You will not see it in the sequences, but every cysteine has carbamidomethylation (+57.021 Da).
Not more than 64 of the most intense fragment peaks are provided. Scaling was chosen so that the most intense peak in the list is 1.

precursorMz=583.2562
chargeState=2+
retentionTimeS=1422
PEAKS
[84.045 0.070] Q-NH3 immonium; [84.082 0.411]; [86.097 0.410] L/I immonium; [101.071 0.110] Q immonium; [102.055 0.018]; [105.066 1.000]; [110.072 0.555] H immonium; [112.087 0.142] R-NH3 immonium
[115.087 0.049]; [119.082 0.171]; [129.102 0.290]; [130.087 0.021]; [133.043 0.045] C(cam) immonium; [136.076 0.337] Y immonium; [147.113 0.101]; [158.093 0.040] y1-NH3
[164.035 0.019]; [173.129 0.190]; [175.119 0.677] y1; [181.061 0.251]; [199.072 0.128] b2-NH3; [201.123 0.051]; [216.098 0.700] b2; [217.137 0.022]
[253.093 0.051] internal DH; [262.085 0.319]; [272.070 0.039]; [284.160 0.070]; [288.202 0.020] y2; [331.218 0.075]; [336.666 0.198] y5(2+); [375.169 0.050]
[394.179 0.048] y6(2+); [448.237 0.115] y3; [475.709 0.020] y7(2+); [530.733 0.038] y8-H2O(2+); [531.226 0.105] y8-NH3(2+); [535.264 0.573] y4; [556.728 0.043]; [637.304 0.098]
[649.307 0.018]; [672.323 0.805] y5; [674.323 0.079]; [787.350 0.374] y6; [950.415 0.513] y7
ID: SQYDHSCLR (confidence 99%)
PTMs: only the fixed ones | Bond coverage: 7 of 8 | Neutral mass: 1164.498 Da

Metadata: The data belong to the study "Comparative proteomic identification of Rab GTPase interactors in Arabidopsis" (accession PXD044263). Organism: Arabidopsis thaliana. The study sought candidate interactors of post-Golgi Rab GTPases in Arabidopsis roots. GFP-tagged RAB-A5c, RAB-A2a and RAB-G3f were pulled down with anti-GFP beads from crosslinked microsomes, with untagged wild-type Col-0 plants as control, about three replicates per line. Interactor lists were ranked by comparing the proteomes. Sample details: strain: Col-0; material: roots; treatment: naphthyl acetic acid; dose: 5 µM; time: 3 days after treatment (17 days growth); medium: 0.3x Murashige and Skoog, 1% sucrose, liquid; extract: anti-GFP co-immunoprecipitation of crosslinked microsomes. Digestion: trypsin. The instrument was Q Exactive.